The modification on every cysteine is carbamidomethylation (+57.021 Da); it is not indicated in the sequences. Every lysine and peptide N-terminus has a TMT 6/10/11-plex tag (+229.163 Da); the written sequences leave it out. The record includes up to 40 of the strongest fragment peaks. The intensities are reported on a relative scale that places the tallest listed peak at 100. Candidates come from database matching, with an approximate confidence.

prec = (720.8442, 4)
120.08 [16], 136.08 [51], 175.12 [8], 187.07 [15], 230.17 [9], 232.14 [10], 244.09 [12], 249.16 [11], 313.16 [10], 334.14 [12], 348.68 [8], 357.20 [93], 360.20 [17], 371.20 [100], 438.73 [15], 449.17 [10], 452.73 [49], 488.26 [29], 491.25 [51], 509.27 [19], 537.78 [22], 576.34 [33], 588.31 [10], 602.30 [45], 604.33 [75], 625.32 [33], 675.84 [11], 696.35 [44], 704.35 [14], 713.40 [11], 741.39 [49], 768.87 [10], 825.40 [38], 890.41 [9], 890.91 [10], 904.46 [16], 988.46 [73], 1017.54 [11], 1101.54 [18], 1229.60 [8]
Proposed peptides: {"TCLHYLGEFGEDQIYEAHQQGR": "99%"}
PTMs: only the fixed ones
Monoisotopic mass: 2879.3500 Da
Explained intensity: 88%
Bonds covered: 20 of 21
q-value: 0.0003
Taxon: Homo sapiens
Precursor neutral mass: 2879.348 Da
Stretches of unproven order: T1-C2
Identified fragments:
- 120.08: Imm-F
- 136.08: Imm-Y
- 175.12: y1
- 187.07: GE internal
- 230.17: whole tag
- 232.14: y2
- 244.09: DQ internal
- 313.16: y5++
- 334.14: GEF internal
- 348.68: y6++
- 360.20: y3
- 371.20: b4++
- 449.17: FGED internal
- 452.73: b5++
- 488.26: y4
- 491.25: b2
- 509.27: b6++
- 537.78: b7++
- 576.34: a3
- 602.30: b8++
- 604.33: b3
- 625.32: y5
- 675.84: b9++
- 696.35: y6
- 704.35: b10++
- 713.40: a4
- 741.39: b4
- 768.87: b11++
- 825.40: y7
- 890.41: b13++
- 890.91: b13++ isotope
- 904.46: b5
- 988.46: y8
- 1017.54: b6
- 1101.54: y9
- 1229.60: y10

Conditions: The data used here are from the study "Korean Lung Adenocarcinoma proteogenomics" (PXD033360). organism=Homo sapiens. Recorded for this sample: material: lung tissue; clinical group: never-smoker lung adenocarcinoma without EGFR or ALK alteration; extract: tryptic peptides, high-pH reversed-phase fraction, global proteome; fraction: 5. The protein sample was treated with trypsin for digestion. Acquisition: HCD on Q Exactive.